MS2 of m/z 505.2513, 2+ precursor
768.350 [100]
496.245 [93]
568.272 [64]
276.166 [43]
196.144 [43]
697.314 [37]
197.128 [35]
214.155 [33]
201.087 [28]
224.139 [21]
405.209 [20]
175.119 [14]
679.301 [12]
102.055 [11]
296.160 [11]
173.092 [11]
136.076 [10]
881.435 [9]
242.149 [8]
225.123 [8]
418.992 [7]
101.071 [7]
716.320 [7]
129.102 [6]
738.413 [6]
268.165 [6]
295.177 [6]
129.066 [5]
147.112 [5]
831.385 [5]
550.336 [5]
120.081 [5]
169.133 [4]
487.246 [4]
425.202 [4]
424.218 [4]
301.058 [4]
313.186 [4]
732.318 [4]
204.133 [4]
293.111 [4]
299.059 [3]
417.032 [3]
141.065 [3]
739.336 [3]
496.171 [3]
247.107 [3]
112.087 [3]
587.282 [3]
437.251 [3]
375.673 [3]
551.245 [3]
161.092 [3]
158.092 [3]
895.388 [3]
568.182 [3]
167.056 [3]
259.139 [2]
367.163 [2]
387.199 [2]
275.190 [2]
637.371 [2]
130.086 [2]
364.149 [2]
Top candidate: QLAEYETR (high)
Modified residues: none | Formula: C43H68N12O16 | Precursor error: +0.4 ppm | Matched intensity: 75% | Species: Marchantia polymorpha | Observed mass: 1008.488 Da
Interpreted peaks:
ion	m/z
a1	101.071
immonium E	102.055
immonium R-17	112.087
immonium Y	136.076
y1-17	158.092
AE-28 internal	173.092
y1	175.119
AE internal	201.087
a2	214.155
b2-18	224.139
b2-17	225.123
b2	242.149
y2-17	259.139
y2	276.166
EY internal	293.111
b3-18	295.177
b3-17	296.160
b3	313.186
AEY internal	364.149
y6-18(2+)	375.673
y3-18	387.199
y3	405.209
b4-18	424.218
b4-17	425.202
prec-18(2+)	496.245
y4-17	551.245
y4	568.272
b5-18	587.282
y5-18	679.301
y5	697.314
b6-18	716.320
y6	768.350
y7	881.435

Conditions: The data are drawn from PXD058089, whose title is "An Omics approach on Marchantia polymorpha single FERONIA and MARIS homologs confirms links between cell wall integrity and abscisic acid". Species sampled: Marchantia polymorpha. The sample: run type: fraction series; material: thallus with rhizoids; pooled conditions: Tak-1, Tak-2, Mpfer-1, Mpmri-1; extract: strong cation exchange fractionation; fraction: SCX fraction 6. Proteins were proteolysed with trypsin. How were the spectra acquired? On Q Exactive Plus, using HCD.